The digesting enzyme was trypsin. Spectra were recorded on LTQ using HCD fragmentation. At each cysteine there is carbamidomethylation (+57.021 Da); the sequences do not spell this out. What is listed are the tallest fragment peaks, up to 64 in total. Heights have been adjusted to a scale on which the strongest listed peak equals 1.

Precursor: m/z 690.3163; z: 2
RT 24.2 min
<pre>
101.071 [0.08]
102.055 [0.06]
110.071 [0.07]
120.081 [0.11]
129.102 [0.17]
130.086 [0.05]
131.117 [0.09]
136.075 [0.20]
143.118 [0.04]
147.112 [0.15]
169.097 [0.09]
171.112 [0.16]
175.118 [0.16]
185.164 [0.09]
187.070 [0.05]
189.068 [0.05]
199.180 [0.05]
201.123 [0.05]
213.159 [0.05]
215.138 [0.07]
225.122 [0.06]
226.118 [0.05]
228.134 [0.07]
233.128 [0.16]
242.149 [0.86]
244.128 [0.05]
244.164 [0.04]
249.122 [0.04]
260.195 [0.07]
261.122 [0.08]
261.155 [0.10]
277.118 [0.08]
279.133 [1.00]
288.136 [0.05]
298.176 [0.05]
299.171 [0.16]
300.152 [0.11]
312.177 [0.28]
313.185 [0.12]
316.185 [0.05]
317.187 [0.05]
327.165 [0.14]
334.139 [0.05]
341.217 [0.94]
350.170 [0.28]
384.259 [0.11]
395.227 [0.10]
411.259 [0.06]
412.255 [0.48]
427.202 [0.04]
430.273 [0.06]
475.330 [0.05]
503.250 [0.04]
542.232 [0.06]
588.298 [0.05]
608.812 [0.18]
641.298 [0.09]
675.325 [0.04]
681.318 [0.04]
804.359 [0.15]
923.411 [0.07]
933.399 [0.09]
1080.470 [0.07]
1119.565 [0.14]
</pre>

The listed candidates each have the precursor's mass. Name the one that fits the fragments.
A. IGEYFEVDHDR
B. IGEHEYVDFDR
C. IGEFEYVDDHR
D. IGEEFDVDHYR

(C)
Matched b and y ions by option: 7 for A, 4 for B, 10 for C and 5 for D.

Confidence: 99%
Peaks accounted for:
imm. E	102.055
imm. H	110.071
imm. F	120.081
imm. Y	136.075
a2	143.118
b2	171.112
y1	175.118
b3	300.152
y2	312.177
y3	427.202
y4	542.232
y5	641.298
y6	804.359
y7	933.399
y8	1080.470